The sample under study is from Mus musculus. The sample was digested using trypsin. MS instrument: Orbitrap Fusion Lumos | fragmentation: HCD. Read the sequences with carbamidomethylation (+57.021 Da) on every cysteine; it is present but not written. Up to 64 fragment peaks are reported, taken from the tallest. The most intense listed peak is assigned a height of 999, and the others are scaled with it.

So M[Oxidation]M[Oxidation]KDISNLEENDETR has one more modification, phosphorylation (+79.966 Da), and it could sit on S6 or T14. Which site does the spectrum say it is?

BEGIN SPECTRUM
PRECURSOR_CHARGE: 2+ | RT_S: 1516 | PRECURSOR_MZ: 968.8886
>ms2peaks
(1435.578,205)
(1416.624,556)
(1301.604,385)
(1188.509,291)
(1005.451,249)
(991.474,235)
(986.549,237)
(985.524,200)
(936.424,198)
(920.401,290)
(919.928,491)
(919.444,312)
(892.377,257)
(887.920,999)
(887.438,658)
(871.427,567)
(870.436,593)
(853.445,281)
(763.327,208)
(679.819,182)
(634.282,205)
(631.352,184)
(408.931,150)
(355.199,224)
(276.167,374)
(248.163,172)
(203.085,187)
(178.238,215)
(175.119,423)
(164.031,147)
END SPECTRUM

There is a fit between y2 at 276.167, y7 at 892.377 and y8 at 1005.451 and S6, and none between y2 at 276.167, y7 at 892.377 and y8 at 1005.451 and T14. Site = S6; peptide = M[Oxidation]M[Oxidation]KDIS[Phospho]NLEENDETR.

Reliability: 0.99
Peaks accounted for: 175.12 y1 | 276.17 y2 | 634.28 y5 | 763.33 y6 | 892.38 y7 | 1005.45 y8 | 1188.51 y10-H3PO4 | 1301.60 y11-H3PO4 | 1416.62 y12-H3PO4